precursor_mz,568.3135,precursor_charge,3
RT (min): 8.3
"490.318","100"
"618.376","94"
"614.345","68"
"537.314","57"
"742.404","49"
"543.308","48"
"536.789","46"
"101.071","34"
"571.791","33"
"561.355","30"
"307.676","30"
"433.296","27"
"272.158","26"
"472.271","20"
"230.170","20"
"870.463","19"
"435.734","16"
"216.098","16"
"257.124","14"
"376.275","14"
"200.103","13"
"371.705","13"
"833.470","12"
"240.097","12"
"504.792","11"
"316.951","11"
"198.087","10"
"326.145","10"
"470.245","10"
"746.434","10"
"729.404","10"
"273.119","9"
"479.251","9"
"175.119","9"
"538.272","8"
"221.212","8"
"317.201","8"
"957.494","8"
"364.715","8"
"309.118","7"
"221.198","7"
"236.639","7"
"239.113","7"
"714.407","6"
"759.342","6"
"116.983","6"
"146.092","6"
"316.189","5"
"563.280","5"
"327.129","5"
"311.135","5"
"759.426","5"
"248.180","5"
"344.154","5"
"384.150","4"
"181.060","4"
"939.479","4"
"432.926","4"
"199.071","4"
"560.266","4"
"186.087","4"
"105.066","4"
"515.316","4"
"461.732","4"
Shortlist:
* [TMT6plex]-NQAAQQSQGAGGK[TMT6plex] [99%]
Chemical formula: C64[13C]8H121N21[15N]2O24; Explained intensity: 61%; Protein match: Periplasmic heavy metal sensor (E8L03_18870, A0ABX6NJV0); Order not shown by the fragments: N1-Q2
Peak assignments:
376.275  y1
433.296  y2
490.318  y3
561.355  y4
618.376  y5
746.434  y6
833.470  y7
472.271  b2
543.308  b3
614.345  b4
742.404  b5
870.463  b6
957.494  b7
729.404  y6-NH3
939.479  b7-H2O
515.316  a3
714.407  a5
186.087  int. QG
198.087  int. QS-H2O
200.103  int. QA
216.098  int. QS
257.124  int. QQ
273.119  int. SQG
326.145  int. QQS-H2O
344.154  int. QQS
101.071  immonium Q
230.170  tag ion

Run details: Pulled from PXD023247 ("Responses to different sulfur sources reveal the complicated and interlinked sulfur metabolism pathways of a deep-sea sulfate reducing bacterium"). Species sampled: Oceanidesulfovibrio marinus. Sample conditions: run type: fraction series; strain: CS1; material: cells. Proteolytic enzyme: trypsin. The spectra come from Q Exactive Plus, and fragmentation was by HCD.